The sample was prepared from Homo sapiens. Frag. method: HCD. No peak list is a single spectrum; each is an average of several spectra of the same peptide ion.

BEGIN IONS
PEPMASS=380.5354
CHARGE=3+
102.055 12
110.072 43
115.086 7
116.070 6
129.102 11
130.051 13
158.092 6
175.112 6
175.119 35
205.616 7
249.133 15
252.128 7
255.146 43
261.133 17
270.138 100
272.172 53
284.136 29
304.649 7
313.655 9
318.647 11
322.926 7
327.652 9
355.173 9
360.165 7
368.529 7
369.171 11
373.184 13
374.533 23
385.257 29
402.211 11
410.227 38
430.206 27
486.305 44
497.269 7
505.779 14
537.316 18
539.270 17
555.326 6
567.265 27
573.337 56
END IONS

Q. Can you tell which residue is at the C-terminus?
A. Arginine (R)

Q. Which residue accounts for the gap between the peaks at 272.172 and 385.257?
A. The step is 113.085; leucine or isoleucine (L/I) has residue mass 113.084 and matches it.

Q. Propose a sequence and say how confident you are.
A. (+42.01)-SSRGHSTLPR
Posterior probability: 0.99

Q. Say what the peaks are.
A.
175.119  y1
272.172  y2
385.257  y3
486.305  y4
573.337  y5
505.779  y9²⁺
130.051  b1
373.184  b3
430.206  b4
567.265  b5
284.136  b5²⁺
327.652  b6²⁺
158.092  y1-NH3
255.146  y2-NH3
555.326  y5-H2O
497.269  y9-NH3²⁺
355.173  b3-H2O
318.647  b6-H2O²⁺
369.171  b7-H2O²⁺
102.055  a1
402.211  a4
539.270  a5
374.533  parent-H2O³⁺
110.072  immonium H

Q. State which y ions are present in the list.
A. y1, y2, y3, y4, y5 and y9.